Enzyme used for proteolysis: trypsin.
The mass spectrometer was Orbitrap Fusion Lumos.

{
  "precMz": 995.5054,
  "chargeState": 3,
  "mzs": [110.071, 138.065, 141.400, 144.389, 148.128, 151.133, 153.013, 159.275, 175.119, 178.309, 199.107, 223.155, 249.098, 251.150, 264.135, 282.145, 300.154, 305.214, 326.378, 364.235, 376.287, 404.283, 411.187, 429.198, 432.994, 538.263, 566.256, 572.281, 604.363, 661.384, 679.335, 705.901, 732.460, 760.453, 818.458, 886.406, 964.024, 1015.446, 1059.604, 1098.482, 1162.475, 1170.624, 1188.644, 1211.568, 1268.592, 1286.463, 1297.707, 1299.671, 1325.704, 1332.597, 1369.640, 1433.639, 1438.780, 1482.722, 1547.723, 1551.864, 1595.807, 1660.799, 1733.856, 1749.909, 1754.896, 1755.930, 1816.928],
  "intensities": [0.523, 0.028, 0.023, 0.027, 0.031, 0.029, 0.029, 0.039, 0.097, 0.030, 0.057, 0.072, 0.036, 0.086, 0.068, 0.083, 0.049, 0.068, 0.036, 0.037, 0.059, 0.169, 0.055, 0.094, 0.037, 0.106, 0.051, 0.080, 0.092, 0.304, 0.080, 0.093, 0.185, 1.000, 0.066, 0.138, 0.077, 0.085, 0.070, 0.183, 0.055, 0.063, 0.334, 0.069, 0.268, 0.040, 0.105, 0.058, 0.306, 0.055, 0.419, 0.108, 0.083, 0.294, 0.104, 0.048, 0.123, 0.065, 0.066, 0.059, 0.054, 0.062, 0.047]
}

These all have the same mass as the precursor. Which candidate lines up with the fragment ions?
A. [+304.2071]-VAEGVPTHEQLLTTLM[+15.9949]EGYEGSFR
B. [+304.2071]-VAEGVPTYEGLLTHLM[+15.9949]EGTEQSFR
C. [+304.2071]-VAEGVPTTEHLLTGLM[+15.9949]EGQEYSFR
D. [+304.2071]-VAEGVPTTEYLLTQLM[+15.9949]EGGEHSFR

C ([+304.2071]-VAEGVPTTEHLLTGLM[+15.9949]EGQEYSFR). Count the b and y ions that match: 5 for A, 5 for B, 16 for C and 7 for D.

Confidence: 0.99
Peaks accounted for: 760.453: b5, 110.071: imm H, 1369.640: y12-CH4SO, 1188.644: b9, 1325.704: b10, 661.384: b4, 1482.722: y13-CH4SO, 1268.592: y11-CH4SO, 732.460: a5, 1098.482: y9-CH4SO, 404.283: b1, 886.406: y7, 1595.807: y14-CH4SO, 1433.639: y12, 1297.707: a10, 175.119: y1, 429.198: internal PTTE, 604.363: b3, 251.150: internal HL, 1015.446: y8, 282.145: internal PTT-H2O, 1438.780: b11, 572.281: y4, 223.155: internal HL-CO, 1059.604: b8, 1211.568: y10-CH4SO, 305.214: intact tag, 1170.624: b9-H2O, 376.287: a1, 199.107: internal PT, 1162.475: y9, 1332.597: y11, 566.256: internal PTTEH, 300.154: internal PTT, 1551.864: b12, 364.235: internal HLL